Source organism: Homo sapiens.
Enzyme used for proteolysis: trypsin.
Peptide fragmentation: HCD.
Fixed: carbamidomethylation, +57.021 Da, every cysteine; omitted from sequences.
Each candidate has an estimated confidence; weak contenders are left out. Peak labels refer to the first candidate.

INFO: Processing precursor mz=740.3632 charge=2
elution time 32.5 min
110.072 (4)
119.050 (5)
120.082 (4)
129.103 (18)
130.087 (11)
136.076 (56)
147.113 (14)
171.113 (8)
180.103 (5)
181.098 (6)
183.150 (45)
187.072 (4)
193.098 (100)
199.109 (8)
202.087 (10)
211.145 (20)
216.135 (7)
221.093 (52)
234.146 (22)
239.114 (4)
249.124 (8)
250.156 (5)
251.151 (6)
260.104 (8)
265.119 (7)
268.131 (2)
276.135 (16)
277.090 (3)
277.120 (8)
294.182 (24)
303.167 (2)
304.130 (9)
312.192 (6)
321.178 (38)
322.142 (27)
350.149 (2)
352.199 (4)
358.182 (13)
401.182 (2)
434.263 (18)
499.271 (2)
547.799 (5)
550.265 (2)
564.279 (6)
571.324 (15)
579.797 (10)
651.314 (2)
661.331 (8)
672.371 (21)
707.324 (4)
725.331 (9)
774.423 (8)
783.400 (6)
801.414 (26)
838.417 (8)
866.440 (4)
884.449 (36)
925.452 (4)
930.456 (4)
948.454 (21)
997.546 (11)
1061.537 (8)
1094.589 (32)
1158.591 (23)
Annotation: 110.072 (immonium H), 129.103 (y1-H2O), 130.087 (y1-NH3), 136.076 (immonium Y), 147.113 (y1), 171.113 (int(TP-CO)), 181.098 (int(TP-H2O)), 183.150 (int(PL-CO)), 193.098 (a2), 199.109 (int(TP)), 211.145 (int(PL)), 216.135 (y2-H2O), 221.093 (b2), 234.146 (y2), 239.114 (int(TH)), 251.151 (int(HL)), 265.119 (int(YT)), 294.182 (int(TPL-H2O)), 303.167 (y3-H2O), 304.130 (b3-H2O), 312.192 (int(TPL)), 321.178 (y3), 322.142 (b3), 352.199 (int(THL)), 358.182 (int(PLM(ox))), 401.182 (b4-H2O), 434.263 (y4), 547.799 (y10-CH4SO 2+), 571.324 (y5), 579.797 (y10 2+), 672.371 (y6), 725.331 (int(PLM(ox)ETH)), 783.400 (y7-H2O), 801.414 (y7), 884.449 (y8-CH4SO), 948.454 (y8), 1061.537 (y9), 1094.589 (y10-CH4SO), 1158.591 (y10)
Putative IDs:
1. GYTPLM(ox)ETHLSSK	near certain, 99%
Modifications: oxidation on M6 | Elemental formula: C64H102N16O22S | Calculated monoisotopic mass: 1478.7075 Da | Precursor mass error: +2.9 ppm | Protein: L-dopachrome tautomerase (DCT, P40126) | Location: 501-513 | Protein's organism: Homo sapiens | Precursor neutral mass: 1478.712 Da | Order not shown by the fragments: G1-Y2